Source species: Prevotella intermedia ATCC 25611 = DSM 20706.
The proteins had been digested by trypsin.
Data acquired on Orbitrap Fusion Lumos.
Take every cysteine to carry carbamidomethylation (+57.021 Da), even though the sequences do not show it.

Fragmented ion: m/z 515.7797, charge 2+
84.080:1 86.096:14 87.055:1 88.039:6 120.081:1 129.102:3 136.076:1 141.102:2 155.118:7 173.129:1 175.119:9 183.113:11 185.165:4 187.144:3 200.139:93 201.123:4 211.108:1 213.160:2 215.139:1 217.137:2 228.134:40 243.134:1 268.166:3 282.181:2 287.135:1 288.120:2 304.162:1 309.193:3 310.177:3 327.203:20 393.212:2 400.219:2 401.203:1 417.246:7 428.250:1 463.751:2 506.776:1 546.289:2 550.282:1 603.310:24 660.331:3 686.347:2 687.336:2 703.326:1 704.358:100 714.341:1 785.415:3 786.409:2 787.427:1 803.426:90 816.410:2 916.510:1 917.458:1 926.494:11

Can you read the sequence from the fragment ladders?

Precursor at m/z 515.7797 and 2+, hence neutral mass 1029.545 Da.

The y ladder begins at 19.018 (water plus a proton) and is read from the C-terminus:
y1 175.119: +156.101 = R
y2 304.162: +129.043 = E
y3 417.246: +113.084 = L/I
y4 546.289: +129.043 = E
y5 603.310: +57.021 = G
y6 704.358: +101.048 = T
y7 803.426: +99.068 = V
y8 916.510: +113.084 = L/I
From: last y ion; to: whole peptide (MH+); difference: 114.04 = N

The b ladder begins at 1.007 (a proton) and is read from the N-terminus:
b2 228.134: +227.127 = a gap that could be A + R, or L/I + N, or Q + V
b3 327.203: +99.069 = V
b4 428.250: +101.047 = T

The peptide comes out as NLVTGELER, calculated mass 1029.545 Da. The ladders do not distinguish L from I.

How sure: 0.99
Peak identities:
m/z 86.096: imm(L/I)
m/z 87.055: a1
m/z 173.129: int. VT-CO
m/z 175.119: y1
m/z 183.113: int. VT-H2O
m/z 185.165: int. LV-CO
m/z 200.139: a2
m/z 201.123: int. VT
m/z 211.108: b2-NH3
m/z 213.160: int. LV
m/z 215.139: int. EL-CO
m/z 228.134: b2
m/z 243.134: int. EL
m/z 287.135: y2-NH3
m/z 288.120: int. TGE
m/z 304.162: y2
m/z 309.193: b3-H2O
m/z 310.177: b3-NH3
m/z 327.203: b3
m/z 393.212: y7-H2O++
m/z 400.219: y3-NH3
m/z 401.203: int. TGEL
m/z 417.246: y3
m/z 428.250: b4
m/z 506.776: precursor-H2O++
m/z 546.289: y4
m/z 603.310: y5
m/z 686.347: y6-H2O
m/z 687.336: y6-NH3
m/z 704.358: y6
m/z 785.415: y7-H2O
m/z 803.426: y7
m/z 916.510: y8